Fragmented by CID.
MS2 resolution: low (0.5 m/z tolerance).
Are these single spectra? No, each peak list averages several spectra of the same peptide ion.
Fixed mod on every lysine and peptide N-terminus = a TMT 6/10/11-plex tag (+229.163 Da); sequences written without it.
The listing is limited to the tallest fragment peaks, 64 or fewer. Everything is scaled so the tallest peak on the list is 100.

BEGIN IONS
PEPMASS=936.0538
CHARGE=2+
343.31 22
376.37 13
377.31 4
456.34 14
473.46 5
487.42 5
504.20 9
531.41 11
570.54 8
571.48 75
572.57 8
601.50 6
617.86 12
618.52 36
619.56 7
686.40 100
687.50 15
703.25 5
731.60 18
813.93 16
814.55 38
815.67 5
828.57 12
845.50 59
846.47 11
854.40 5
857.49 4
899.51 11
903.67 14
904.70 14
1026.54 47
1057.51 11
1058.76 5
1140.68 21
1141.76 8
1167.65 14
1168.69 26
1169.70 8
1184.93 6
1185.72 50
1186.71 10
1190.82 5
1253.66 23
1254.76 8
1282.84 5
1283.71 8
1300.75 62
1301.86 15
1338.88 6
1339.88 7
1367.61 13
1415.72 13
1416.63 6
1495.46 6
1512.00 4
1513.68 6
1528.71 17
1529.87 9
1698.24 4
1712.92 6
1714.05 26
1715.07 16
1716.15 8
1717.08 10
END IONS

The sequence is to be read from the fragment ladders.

Precursor neutral mass is 1870.093 Da (m/z 936.0538, charge state 2+).

y ladder from the C-terminus, baseline water + proton = 19.018:
y1 376.37: +357.35 = K(+229.16)
y2 504.20: +127.83 = Q
y3 618.52: +114.32 = N
y4 731.60: +113.08 = L/I
y5 845.50: +113.90 = N
y7 1057.51: +212.01 = a gap that could be D + P, or L/I + V
y8 1185.72: +128.21 = Q
y9 1300.75: +115.03 = D
y10 1415.72: +114.97 = D
y11 1528.71: +112.99 = L/I
Subtracting the last y ion from MH+: 342.39 = L/I with the terminal +229.16

From the N-terminus, the b series, with one proton (1.007) as its origin:
b1 343.31: +342.30 = L/I with the terminal +229.16
b2 456.34: +113.03 = L/I
b3 571.48: +115.14 = D
b4 686.40: +114.92 = D
b5 814.55: +128.15 = Q
b7 1026.54: +211.99 = a gap that could be D + P, or L/I + V
b8 1140.68: +114.14 = N
b9 1253.66: +112.98 = L/I
b10 1367.61: +113.95 = N
The last b ion falls 485.48 short of MH+ minus water, which corresponds to a gap that could be K(+229.16) + Q

Result: LLDDQ[gap 211.99]NLNQK, incomplete where a mass is shown. Each L may be isoleucine.

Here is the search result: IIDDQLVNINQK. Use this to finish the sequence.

LV weighs 212.152, for the gap of 211.99.
Its calculated mass is 1870.093 Da, and the precursor gives 1870.093.

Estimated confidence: very strong
Peak identities: b4 (686.40), b3 (571.48), y9 (1300.75), y5 (845.50), y8 (1185.72), b7 (1026.54), b5 (814.55), y3 (618.52), y8-17 (1168.69), b9 (1253.66), b1 (343.31), b8 (1140.68), y4 (731.60), y11 (1528.71), y9 iso1 (1301.86), b4 iso1 (687.50), b2 (456.34), y1 (376.37), b10 (1367.61), y10 (1415.72), y5-17 (828.57), a6 (899.51), y7 (1057.51), y5 iso1 (846.47), y8 iso1 (1186.71), y11 iso1 (1529.87), y2 (504.20), y9-17 (1283.71), b8 iso1 (1141.76), b3 iso1 (572.57), b9 iso1 (1254.76), y8-17 iso1 (1169.70), a10 (1339.88), y3 iso1 (619.56), y10 iso1 (1416.63), y3-17 (601.50), y9-18 (1282.84), y2-17 (487.42), b5 iso1 (815.67), y1 iso1 (377.31), y11-17 (1512.00)